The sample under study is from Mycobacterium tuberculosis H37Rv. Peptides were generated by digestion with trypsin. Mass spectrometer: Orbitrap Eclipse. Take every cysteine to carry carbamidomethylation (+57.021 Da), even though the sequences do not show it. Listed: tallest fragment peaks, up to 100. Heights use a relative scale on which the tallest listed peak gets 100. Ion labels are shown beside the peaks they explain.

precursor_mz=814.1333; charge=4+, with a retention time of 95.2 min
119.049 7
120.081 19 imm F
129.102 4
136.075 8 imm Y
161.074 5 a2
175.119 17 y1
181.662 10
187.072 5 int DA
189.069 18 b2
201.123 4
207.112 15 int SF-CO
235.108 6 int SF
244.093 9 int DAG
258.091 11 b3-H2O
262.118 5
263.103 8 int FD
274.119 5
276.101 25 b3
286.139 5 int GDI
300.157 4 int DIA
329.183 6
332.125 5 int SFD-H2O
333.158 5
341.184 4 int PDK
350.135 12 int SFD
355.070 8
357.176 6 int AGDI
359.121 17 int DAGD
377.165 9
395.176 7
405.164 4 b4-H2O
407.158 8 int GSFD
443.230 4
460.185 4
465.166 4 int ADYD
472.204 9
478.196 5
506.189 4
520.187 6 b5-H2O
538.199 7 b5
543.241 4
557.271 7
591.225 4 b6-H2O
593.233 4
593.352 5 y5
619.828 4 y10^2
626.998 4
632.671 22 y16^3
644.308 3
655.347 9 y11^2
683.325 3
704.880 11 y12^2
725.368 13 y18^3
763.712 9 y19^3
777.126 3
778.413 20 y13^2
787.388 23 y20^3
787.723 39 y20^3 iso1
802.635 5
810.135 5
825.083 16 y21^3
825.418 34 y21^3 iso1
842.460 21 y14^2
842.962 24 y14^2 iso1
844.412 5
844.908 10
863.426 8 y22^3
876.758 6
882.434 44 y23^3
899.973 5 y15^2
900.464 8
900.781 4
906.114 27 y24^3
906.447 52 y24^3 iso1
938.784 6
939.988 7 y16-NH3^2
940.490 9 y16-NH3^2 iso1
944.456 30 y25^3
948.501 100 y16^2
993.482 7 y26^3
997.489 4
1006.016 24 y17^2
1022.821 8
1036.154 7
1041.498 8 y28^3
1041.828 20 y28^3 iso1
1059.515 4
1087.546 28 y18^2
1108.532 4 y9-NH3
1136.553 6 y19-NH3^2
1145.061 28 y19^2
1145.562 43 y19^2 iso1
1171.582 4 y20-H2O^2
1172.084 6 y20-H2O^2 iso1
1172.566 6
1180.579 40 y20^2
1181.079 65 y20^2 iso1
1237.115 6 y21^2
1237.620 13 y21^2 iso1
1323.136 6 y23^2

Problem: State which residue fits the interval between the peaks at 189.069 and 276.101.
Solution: The gap is 87.032, which matches serine (S), residue mass 87.032.

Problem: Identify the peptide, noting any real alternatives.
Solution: MGSFDAGDIADYDPDKFVALCSERPAIHR 99%

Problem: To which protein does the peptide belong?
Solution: Conserved protein (Rv1156, O06554), residues 49 to 77.